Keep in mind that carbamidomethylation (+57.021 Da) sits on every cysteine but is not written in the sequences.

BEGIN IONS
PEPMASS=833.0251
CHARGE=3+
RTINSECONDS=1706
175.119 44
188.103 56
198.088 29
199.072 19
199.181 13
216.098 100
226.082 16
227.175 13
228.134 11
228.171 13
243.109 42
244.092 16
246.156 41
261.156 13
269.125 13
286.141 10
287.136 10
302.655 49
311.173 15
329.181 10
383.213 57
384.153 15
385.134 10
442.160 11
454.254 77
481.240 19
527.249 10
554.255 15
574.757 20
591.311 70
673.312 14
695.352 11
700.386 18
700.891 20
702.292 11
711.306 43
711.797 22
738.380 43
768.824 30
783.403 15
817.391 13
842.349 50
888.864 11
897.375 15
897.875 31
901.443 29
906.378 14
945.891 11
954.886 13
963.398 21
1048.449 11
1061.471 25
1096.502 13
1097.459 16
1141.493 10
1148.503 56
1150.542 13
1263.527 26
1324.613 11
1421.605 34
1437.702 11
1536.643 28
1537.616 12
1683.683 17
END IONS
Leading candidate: NTADGLNQFDGTDSCYFHAHAR
Reliability: very strong
Could also be: -
Monoisotopic mass: 2496.0513 Da | Mass error: +0.9 ppm | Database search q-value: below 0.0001 | Protein's organism: Echinococcus multilocularis
Assigned peaks:
  175.12 y1
  188.10 a2
  198.09 b2-H2O
  199.07 b2-NH3
  216.10 b2
  228.13 int LN
  243.11 int NQ
  244.09 int ADG
  246.16 y2
  269.13 b3-H2O
  286.14 int DGL
  287.14 b3
  383.21 y3
  384.15 b4-H2O
  385.13 b4-NH3
  442.16 b5-NH3
  454.25 y4
  554.26 b6-H2O
  574.76 y9++
  591.31 y5
  702.29 y12-H2O++
  711.31 y12++
  738.38 y6
  768.82 y13++
  842.35 y14++
  897.38 y15-H2O++
  897.88 y15-NH3++
  901.44 y7
  906.38 y15++
  954.89 y16-NH3++
  963.40 y16++
  1048.45 y18++
  1061.47 y8
  1097.46 y19-NH3++
  1141.49 y20++
  1148.50 y9
  1263.53 y10
  1421.61 y12
  1536.64 y13
  1683.68 y14

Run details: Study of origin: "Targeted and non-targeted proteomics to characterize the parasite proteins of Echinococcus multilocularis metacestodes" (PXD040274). The sample was prepared from Echinococcus multilocularis. Digestion enzyme: trypsin. Precursor fragmentation: HCD.